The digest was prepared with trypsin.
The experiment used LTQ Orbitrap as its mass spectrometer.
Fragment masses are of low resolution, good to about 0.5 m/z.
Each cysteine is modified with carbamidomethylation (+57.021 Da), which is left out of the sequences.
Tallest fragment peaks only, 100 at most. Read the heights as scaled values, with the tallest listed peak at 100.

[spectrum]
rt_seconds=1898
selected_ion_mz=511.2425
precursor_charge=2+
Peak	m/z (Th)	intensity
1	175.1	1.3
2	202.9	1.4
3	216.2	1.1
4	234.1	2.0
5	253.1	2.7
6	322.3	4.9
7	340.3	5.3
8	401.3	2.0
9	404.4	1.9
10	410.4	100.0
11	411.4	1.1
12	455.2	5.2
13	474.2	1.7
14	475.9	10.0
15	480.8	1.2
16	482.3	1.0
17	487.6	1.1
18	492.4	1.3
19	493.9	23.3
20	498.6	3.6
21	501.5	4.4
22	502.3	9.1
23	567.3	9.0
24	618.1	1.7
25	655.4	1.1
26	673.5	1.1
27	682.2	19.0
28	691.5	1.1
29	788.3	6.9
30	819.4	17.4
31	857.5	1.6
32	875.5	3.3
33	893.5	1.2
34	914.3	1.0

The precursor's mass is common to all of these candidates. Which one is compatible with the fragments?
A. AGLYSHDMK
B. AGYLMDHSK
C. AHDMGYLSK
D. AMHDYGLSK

Option: D; peptide: AMHDYGLSK. The b and y ions that match come to 4 for A, 5 for B, 6 for C and 13 for D.

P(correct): 99%
Fragment assignments: 234.1: y_2; 322.3: b_3-18; 340.3: b_3; 401.3: y_7-18^2+; 410.4: y_7^2+; 455.2: b_4; 475.9: y_8^2+; 502.3: parent-18^2+; 567.3: y_5; 682.2: y_6; 788.3: b_7; 819.4: y_7; 875.5: b_8